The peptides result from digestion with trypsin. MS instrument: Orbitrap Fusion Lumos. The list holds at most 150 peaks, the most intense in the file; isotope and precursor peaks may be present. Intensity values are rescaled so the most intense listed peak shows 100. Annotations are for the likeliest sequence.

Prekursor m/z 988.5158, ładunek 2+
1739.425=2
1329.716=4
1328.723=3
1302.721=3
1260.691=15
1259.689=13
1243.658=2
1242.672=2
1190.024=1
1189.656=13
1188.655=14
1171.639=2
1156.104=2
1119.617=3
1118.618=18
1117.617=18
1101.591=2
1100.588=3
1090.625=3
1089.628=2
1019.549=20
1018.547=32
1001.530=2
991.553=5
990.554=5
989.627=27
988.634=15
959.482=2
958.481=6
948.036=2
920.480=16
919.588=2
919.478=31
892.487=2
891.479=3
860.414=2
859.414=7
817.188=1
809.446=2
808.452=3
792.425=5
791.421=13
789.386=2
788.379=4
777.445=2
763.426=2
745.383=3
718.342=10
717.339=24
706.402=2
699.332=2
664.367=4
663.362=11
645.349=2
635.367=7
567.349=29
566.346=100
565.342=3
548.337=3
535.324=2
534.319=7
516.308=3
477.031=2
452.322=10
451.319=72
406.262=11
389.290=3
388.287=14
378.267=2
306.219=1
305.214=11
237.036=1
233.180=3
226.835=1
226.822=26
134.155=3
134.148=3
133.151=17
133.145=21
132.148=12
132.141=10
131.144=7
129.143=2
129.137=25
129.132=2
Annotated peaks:
451.32	y1 +K(tmtpro)
566.35	y2 +D
717.34	y3 +C(triox)
788.38	y4 +A
859.41	y5 +A
958.48	y6 +V
406.26	b1 +(tmtpro)-T
534.32	b2 +Q
663.36	b3 +E
791.42	b4 +Q
919.48	b5 +Q
1018.55	b6 +V
1117.62	b7 +V
1188.66	b8 +A
1259.69	b9 +A
548.34	y2-H2O
699.33	y3-H2O
516.31	b2-H2O
645.35	b3-H2O
1100.59	b7-NH3
1242.67	b9-NH3
378.27	a1
635.37	a3
763.43	a4
891.48	a5
990.55	a6
305.21	cleaved tag
129.13	reporter ion
129.14	reporter ion
129.14	reporter ion
131.14	reporter ion
132.14	reporter ion
132.15	reporter ion
133.15	reporter ion
133.15	reporter ion
134.15	reporter ion
134.16	reporter ion
306.22	cleaved tag M+1
452.32	y1 M+1
535.32	b2 M+1
567.35	y2 M+1
664.37	b3 M+1
718.34	y3 M+1
789.39	y4 M+1
792.43	b4 M+1
860.41	y5 M+1
892.49	a5 M+1
920.48	b5 M+1
959.48	y6 M+1
991.55	a6 M+1
1019.55	b6 M+1
1101.59	b7-NH3 M+1
1118.62	b7 M+1
1119.62	b7 M+2
1189.66	b8 M+1
1260.69	b9 M+1
Rank 1: (tmtpro)-TQEQQVVAAC(triox)DK(tmtpro) - good
Molecular formula: C69[13C]14H140N18[15N]4O30S
Calculated mass: 1975.0178 Da
Share of listed intensity explained: 83%
Backbone bonds with an ion: 11 of 11
Observed mass: 1975.017 Da
Stretches of unproven order: none